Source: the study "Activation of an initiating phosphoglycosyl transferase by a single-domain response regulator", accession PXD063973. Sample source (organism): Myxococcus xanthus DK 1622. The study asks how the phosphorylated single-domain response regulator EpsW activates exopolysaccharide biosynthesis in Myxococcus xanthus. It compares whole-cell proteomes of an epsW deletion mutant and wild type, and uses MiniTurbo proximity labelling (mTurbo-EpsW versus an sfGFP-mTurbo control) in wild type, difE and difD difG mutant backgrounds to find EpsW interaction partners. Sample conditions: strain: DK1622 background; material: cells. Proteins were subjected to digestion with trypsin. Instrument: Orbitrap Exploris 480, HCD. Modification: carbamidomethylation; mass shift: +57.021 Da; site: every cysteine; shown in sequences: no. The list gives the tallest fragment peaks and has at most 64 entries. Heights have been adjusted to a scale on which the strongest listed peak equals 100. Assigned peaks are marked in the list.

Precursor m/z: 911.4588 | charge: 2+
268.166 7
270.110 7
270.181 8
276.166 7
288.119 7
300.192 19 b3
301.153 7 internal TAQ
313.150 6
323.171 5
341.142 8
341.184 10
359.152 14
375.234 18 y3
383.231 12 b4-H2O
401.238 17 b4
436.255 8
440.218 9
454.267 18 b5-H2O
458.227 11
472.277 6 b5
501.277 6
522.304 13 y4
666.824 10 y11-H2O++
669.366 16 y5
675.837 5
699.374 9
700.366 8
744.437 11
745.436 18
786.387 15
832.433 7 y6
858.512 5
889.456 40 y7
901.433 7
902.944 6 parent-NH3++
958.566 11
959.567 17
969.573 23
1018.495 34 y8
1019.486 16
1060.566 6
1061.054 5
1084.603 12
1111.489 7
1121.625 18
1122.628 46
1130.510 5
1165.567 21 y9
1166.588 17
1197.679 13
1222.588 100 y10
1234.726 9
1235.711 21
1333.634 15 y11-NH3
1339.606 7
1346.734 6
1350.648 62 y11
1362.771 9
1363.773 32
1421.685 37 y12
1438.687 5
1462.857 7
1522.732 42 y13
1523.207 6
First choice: SVITAQGFEGYFFSIR
Assignment confidence: 99%
Alternative assignments: none in contention
Elemental formula: C86H124N20O24; Theoretical neutral mass: 1820.9097 Da; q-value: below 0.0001; Protein match: HesB/YadR/YfhF family protein (MXAN_2589, Q1D965); Position in protein: 15-30
Probable co-eluting peptide: ESAAVQIYTLGNALLTR (2+, m/z 910.50): 276.166 = y2, 288.119 = b3, 458.227 = b5, 744.437 = y7, 958.566 = y9, 1121.625 = y10, 1362.771 = y12